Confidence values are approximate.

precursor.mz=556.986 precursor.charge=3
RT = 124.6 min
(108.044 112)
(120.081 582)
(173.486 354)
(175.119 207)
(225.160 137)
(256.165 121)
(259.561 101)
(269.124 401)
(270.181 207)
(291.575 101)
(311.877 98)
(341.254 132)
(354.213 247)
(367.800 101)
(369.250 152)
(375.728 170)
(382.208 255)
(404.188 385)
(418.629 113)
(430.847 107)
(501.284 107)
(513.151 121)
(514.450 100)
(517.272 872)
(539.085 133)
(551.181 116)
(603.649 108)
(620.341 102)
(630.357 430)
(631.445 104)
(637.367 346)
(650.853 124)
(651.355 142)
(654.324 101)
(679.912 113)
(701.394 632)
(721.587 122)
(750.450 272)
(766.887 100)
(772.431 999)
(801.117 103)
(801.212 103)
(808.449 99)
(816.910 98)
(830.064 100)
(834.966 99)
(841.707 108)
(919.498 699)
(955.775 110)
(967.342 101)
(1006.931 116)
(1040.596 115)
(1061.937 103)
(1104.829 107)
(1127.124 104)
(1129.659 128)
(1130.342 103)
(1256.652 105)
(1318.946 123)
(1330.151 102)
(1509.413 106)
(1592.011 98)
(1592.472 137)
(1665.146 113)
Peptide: IGVVPGNIFAALLNDR
Confidence in the match: 0.99
Modified residues: none
Molecular formula: C76H125N21O21
Calculated monoisotopic mass: 1667.9359 Da
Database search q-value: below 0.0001
Protein match: Uncharacterized protein (CHLRE_06g298350v5, A8IP37)
Location: 169-184
Taxon: Chlamydomonas reinhardtii
Peak identities:
* 772.431 = y7+
* 517.272 = y4+
* 919.498 = y8+
* 701.394 = y6+
* 120.081 = imm. F
* 630.357 = y5+
* 269.124 = int(PGN)
* 404.188 = y3+
* 637.367 = b7+
* 750.450 = b8+
* 382.208 = int(PGNI)
* 175.119 = y1+
* 270.181 = b3+
* 369.250 = b4+
* 651.355 = y12++ isotope
* 341.254 = a4+
* 650.853 = y12++
* 256.165 = int(GVV)
* 620.341 = b7-NH3+

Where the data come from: Sample species: Chlamydomonas reinhardtii. Recorded for this sample: material: soluble secretome of mating gametes; extract: SDS-PAGE gel slice, tryptic digest. Digestion protease: trypsin. The spectra were recorded on Orbitrap Fusion.